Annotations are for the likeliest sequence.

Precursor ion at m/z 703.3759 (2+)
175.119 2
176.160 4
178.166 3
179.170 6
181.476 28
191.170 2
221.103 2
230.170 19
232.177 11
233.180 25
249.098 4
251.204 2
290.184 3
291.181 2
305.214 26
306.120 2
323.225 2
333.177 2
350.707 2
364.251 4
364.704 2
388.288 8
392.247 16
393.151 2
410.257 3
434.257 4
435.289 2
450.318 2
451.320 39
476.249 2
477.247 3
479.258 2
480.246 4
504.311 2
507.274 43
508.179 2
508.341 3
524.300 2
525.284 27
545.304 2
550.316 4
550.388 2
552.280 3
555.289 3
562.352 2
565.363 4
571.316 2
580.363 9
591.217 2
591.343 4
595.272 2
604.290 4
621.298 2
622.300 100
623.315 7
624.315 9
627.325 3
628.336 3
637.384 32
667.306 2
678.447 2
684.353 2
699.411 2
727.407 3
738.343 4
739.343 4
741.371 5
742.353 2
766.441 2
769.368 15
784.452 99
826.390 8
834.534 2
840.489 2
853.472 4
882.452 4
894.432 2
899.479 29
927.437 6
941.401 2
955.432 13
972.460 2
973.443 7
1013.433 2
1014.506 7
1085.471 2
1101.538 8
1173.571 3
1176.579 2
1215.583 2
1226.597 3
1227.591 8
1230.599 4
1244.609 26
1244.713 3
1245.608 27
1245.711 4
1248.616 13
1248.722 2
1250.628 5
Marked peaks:
- whole tag, 305.214
- a1, 364.251
- b1, 392.247
- y1, 451.320
- b2, 507.274
- y2-H2O, 562.352
- y2, 580.363
- b3-H2O, 604.290
- b3, 622.300
- y3, 637.384
- a4, 741.371
- y4-H2O, 766.441
- b4, 769.368
- y4, 784.452
- b5, 826.390
- y5-NH3, 882.452
- y5, 899.479
- a6, 927.437
- b6, 955.432
- y6, 1014.506
Top hit: (+304.21)-SDN(+0.98)FGEK(+304.21) [0.99]
Calculated monoisotopic mass: 1404.7382 Da; Intensity explained: 54%; Bonds covered: 6 of 6; Precursor neutral mass: 1404.737 Da; Residues the ladder does not order: none

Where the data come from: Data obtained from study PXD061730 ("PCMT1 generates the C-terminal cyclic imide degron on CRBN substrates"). The study covers Homo sapiens and Mus musculus. Sample details: run type: fraction series; material: hippocampus; tmt channels: wild type and Crbn knockout mice (4 each); fraction: 10. Proteins were cut into peptides with trypsin. MS2 spectra: HCD, acquired on Orbitrap Eclipse.